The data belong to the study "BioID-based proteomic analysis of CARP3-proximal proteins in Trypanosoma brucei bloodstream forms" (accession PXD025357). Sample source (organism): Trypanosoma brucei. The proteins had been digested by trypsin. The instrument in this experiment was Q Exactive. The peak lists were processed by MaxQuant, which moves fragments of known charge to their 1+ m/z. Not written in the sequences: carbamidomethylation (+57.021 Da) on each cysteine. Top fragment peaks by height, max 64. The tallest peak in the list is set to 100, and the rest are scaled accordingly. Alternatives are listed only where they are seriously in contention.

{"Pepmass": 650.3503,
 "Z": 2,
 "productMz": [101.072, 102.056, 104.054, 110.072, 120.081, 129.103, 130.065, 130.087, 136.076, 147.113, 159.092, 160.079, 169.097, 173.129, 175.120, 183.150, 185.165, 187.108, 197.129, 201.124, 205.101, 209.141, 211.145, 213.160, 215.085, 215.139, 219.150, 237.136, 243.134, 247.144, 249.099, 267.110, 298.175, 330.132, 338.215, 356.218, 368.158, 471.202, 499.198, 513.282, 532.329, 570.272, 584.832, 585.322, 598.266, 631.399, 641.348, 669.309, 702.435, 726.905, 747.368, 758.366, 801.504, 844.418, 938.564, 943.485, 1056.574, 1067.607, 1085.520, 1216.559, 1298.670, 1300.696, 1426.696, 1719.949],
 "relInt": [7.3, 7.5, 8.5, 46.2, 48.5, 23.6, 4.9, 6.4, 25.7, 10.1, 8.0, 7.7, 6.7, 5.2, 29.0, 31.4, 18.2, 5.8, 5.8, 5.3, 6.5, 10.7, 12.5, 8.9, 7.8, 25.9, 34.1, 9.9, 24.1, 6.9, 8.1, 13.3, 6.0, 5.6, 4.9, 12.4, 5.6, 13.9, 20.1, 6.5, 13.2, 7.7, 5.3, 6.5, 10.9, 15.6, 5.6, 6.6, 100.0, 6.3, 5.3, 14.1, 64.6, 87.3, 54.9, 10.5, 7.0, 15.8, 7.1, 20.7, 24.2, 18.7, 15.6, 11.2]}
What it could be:
* MTEHVAVLLMR | 99%
Modified residues: none; Chemical formula: C56H98N16O15S2; Theoretical neutral mass: 1298.6839 Da; Error: +1.7 ppm; Backbone bonds with an ion: 8 of 10; Observed mass: 1298.686 Da; Order taken from the database: L8-M10
Assigned peaks:
102.056	imm(E)
104.054	imm(M)
110.072	imm(H)
175.120	y1
205.101	a2
215.085	b2-H2O
368.158	internal TEH
471.202	a4
499.198	b4
532.329	y4
570.272	a5
584.832	y10++
598.266	b5
631.399	y5
641.348	parent-H2O++
669.309	b6
702.435	y6
801.504	y7
938.564	y8
1067.607	y9